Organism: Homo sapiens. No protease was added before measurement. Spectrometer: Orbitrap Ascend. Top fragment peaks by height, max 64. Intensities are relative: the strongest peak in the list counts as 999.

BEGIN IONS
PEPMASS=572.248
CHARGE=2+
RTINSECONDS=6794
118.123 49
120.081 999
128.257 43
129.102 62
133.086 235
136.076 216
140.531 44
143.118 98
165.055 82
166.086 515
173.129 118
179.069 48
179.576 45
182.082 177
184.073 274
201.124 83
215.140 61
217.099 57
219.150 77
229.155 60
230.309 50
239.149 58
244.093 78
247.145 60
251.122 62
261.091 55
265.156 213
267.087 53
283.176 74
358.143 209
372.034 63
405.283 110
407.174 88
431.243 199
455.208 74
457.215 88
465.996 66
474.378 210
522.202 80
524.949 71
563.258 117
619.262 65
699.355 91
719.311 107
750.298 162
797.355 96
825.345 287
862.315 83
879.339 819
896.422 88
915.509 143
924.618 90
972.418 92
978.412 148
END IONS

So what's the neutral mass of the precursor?
(m/z − 1.00728) × 2 = 1142.481 Da.

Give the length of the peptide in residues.
It has 9 residues.

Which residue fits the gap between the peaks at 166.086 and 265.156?
Gap of 99.070 observed, consistent with residue mass 99.068 for valine (V).

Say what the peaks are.
mz,ion
120.081,Imm-F
166.086,y1+
244.093,int. QD
247.145,y2-H2O+
251.122,a2+
261.091,int. ME
265.156,y2+
358.143,int. PME
407.174,b3+
457.215,int. PMEV
522.202,b4+
619.262,b5+
719.311,y6-H2O+
750.298,b6+
862.315,b7-NH3+
879.339,b7+
978.412,b8+

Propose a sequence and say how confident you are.
FMQDPMEVF
Certainty: 99%

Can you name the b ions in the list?
b3, b4, b5, b6, b7 and b8.